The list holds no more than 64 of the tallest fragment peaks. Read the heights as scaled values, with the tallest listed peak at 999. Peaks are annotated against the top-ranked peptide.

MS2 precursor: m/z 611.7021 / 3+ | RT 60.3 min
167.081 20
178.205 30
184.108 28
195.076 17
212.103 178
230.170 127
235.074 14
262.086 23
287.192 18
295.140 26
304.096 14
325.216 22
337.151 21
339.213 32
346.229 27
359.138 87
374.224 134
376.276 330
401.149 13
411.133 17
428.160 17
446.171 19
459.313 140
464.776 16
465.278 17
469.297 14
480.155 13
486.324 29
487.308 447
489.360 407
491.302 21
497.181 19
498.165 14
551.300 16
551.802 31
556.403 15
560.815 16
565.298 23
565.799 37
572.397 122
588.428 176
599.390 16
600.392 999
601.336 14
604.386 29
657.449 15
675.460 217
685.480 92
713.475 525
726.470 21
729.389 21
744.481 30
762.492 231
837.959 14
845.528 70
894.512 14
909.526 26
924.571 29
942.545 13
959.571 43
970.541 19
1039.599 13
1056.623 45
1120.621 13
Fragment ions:
376.276 → y1 +K(tmt)
489.360 → y2 +L
588.428 → y3 +V
675.460 → y4 +S
762.492 → y5 +S
909.526 → y6 +M(ox)
1120.621 → y8 +PN
560.815 → y8^2
287.192 → b1 +(tmt)-G
374.224 → b2 +S
487.308 → b3 +I
600.392 → b4 +L
713.475 → b5 +I
924.571 → b7 +PN
657.449 → y4-H2O
744.481 → y5-H2O
845.528 → y6-CH4SO
959.571 → y7-CH4SO
1056.623 → y8-CH4SO
469.297 → b3-H2O
346.229 → a2
459.313 → a3
572.397 → a4
685.480 → a5
184.108 → int(PN-CO)
212.103 → int(PN)
235.074 → int(M(ox)S)
262.086 → int(NM(ox))
359.138 → int(PNM(ox))
446.171 → int(PNM(ox)S)
230.170 → whole tag
Best hit: (tmt)-GSILIPNM(ox)SSVLK(tmt)
Confidence: near certain
Modifications: a TMT 6/10/11-plex tag on the N-terminus, oxidation on M8 and a TMT 6/10/11-plex tag on K13
Chemical formula: C76[13C]8H147N17[15N]2O23S
Calculated monoisotopic mass: 1832.0847 Da
Mass error: -0.1 ppm
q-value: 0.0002
Measured neutral mass: 1832.084 Da
Order not shown by the fragments: P6-N7

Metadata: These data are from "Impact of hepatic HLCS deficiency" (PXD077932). This one is from Mus musculus. The sample: run type: fraction series; material: liver; genotype: Hlcs floxed; time: 24 h fasted; tmt mix: eGFP-injected control and iCre-injected Hlcs liver knockout; fraction: 12. Proteins were digested with trypsin. How were the spectra acquired? On Orbitrap Fusion Lumos, using HCD.